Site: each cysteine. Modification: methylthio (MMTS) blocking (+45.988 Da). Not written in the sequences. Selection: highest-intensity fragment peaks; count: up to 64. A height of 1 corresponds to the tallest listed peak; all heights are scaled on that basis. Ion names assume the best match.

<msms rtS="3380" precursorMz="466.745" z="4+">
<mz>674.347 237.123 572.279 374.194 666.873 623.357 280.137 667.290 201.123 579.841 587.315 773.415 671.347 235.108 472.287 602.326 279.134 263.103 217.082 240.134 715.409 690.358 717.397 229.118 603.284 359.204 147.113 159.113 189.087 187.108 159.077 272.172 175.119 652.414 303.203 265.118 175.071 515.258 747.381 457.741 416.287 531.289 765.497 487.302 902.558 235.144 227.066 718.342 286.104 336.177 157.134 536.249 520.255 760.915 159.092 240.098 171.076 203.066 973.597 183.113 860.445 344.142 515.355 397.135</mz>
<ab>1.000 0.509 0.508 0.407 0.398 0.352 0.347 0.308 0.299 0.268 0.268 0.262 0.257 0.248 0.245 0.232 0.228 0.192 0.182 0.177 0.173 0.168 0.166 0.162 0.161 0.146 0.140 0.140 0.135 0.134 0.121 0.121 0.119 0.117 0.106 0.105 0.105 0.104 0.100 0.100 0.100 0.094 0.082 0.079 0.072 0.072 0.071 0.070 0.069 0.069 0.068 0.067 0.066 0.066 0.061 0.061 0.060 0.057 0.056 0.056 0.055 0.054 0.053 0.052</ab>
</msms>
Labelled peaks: y_1 (147.113) | a_2 (201.123) | b_2 (229.118) | y_3 (303.203) | b_3 (344.142) | y_4 (416.287) | y_9^2 (487.302) | y_5 (515.355) | y_11^2 (579.841) | y_12^2 (623.357) | y_6 (652.414) | y_13^2 (666.873) | y_14^2 (717.397) | y_15^2 (760.915) | y_7 (765.497) | y_8 (902.558) | y_9 (973.597)
Putative IDs:
- VEDSTSSGQAHIHVIGVK	99%
PTMs: none
Elemental formula: C79H130N24O28
Monoisotopic mass: 1862.9486 Da
Share of listed intensity explained: 24%
Bonds covered: 14 of 17
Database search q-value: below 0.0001
Species: Mus musculus

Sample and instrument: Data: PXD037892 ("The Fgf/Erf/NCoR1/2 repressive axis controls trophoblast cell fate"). The biological material was derived from Mus musculus. Enzymatic digestion was performed using trypsin. Note that fragmentation was by HCD.